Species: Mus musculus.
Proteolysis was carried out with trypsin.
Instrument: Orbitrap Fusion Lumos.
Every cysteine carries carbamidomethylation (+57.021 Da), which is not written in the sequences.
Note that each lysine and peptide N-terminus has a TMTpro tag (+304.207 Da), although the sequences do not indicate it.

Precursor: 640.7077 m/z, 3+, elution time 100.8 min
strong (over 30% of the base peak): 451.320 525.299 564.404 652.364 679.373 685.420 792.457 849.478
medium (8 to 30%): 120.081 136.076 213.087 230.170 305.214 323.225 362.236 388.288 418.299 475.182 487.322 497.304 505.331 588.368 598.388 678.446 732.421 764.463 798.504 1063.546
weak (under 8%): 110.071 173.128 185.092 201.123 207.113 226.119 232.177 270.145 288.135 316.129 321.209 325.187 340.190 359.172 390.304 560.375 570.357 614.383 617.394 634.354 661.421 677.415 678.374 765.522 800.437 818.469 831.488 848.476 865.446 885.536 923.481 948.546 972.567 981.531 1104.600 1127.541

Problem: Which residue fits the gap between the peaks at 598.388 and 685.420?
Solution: Between the peaks lies a gap of 87.032, matching serine (S), for which the residue mass is 87.032.

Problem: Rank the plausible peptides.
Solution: GYPGLGVSSLSFK [0.99]

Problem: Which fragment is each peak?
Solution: 451.320 y1 | 849.478 b6 | 679.373 b4 | 685.420 y3 | 525.299 b2 | 792.457 b5 | 598.388 y2 | 120.081 Imm-F | 305.214 intact tag | 136.076 Imm-Y | 764.463 a5 | 497.304 a2 | 798.504 y4 | 362.236 b1 | 1104.600 b9-H2O | 972.567 y6 | 948.546 b7 | 201.123 internal SL | 173.128 internal SL-CO | 885.536 y5 | 325.187 internal PGLG

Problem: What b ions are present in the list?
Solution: b1, b2, b4, b5, b6 and b7.

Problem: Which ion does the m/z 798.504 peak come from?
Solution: The ion at m/z 798.504 is y4, corresponding to the last 4 residues (LSFK), charge 1+.